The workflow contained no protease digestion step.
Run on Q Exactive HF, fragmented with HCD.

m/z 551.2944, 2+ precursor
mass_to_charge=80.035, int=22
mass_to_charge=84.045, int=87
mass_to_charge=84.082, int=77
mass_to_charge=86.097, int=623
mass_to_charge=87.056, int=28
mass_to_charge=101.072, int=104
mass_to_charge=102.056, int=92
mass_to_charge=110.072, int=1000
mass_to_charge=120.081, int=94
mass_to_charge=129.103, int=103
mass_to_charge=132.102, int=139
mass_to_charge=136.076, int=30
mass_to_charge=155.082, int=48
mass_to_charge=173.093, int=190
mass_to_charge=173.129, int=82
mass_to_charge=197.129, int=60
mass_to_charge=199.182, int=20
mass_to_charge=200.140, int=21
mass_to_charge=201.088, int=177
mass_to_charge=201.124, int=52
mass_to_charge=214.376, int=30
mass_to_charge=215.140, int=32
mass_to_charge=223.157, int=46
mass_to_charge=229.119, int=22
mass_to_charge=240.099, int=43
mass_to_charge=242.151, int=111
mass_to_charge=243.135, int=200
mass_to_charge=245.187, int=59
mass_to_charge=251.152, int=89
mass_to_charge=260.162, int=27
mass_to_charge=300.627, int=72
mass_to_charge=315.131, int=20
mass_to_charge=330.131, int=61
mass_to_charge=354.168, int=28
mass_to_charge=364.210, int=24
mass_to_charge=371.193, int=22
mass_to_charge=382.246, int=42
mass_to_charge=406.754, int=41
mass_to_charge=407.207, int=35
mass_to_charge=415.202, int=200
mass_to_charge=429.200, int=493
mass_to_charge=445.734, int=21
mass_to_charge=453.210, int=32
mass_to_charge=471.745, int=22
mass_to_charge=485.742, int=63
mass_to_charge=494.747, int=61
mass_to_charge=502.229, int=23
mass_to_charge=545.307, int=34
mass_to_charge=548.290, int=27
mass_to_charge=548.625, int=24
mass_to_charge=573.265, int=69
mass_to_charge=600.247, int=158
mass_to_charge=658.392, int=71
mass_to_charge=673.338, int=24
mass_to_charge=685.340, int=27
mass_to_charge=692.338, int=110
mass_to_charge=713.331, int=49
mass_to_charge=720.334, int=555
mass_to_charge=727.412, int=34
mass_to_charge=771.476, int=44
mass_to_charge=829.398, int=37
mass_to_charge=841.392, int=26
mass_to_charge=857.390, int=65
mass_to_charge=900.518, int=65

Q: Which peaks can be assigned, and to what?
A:
132.102  y1 +I
245.187  y2 +L
382.246  y3 +H
502.229  b4
573.265  b5 +A
720.334  b6 +F
857.390  b7 +H
429.200  b7^2
485.742  b8^2 +L
692.338  a6
829.398  a7
173.093  internal EA-CO
201.088  internal EA
223.157  internal HL-CO
251.152  internal HL
84.045  immonium E-H2O
86.097  immonium L/I
102.056  immonium E
110.072  immonium H
120.081  immonium F

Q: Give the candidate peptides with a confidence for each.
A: RESEAFHLI
Certainty: 0.90

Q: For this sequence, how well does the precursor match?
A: By calculation the m/z is 551.2880, which means an error of +11.6 ppm.

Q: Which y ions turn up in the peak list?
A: y1, y2 and y3.